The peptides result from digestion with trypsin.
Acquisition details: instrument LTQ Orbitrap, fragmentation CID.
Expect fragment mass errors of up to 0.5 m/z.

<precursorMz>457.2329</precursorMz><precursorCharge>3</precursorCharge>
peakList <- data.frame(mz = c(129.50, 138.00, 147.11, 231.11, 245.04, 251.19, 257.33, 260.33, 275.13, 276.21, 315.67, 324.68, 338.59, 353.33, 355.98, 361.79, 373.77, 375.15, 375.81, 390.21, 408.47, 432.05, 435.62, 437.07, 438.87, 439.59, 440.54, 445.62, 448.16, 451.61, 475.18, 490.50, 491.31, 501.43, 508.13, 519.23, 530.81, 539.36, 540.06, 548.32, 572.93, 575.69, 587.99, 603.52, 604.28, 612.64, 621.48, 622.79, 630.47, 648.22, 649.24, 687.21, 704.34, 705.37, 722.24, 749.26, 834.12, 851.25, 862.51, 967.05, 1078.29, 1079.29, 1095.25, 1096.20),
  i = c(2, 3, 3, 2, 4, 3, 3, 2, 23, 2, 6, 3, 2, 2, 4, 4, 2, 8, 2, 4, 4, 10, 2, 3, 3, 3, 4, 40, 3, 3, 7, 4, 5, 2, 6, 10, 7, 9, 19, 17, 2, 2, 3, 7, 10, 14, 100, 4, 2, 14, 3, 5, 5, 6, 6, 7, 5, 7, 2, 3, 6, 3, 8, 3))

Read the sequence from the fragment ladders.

The precursor ion at m/z 457.2329 carries charge 3+, so its neutral mass is 1368.677 Da.

Take water plus a proton (19.018) as the start and read the y series from the C-terminus:
y2 275.13: +256.11 = a mass that would fit K/Q + K/Q
y3 390.21: +115.08 = D
y4 519.23: +129.02 = E
y5 648.22: +128.99 = E
y6 749.26: +101.04 = T
Going from the last y ion to the whole peptide (MH+): 620.42 = a gap, not read here

b series, read from the N-terminus, beginning at a proton (1.007):
b(n) 508.13: +507.12 = a gap, not read here
b(n) 722.24: +214.11 = maybe D + V, or L/I + T; order not shown
b(n) 851.25: +129.01 = E
b(n) 1095.25: +244.00 = maybe D + E, or F + P, or L/I + M, or M(+15.99) + P; order not shown
From the last b ion up to MH+ less water: 256.42 = a mass that would fit K/Q + K/Q

From b 508.13, y 749.26 and the neutral mass: 113.30 = L/I

What the steps support is [gap 507.12]LTEED[gap 256.11]; they leave the rest open. Each L may be isoleucine.

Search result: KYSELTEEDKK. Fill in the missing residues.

507.12 = KYSE (calculated 507.233)
256.11 = KK (calculated 256.190)
Peptide mass: 1368.677 Da (calculated).

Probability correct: 0.99
Labelled peaks:
y2 275.13
y5^2 324.68
b6^2 361.79
y6^2 375.15
y3 390.21
y7^2 432.05
b4 508.13
y4 519.23
b9-H2O^2 539.36
y9^2 540.06
b9^2 548.32
y10^2 621.48
y5 648.22
y5 M+1 649.24
b6 722.24
y6 749.26
b7 851.25
b9 1095.25
b9 M+1 1096.20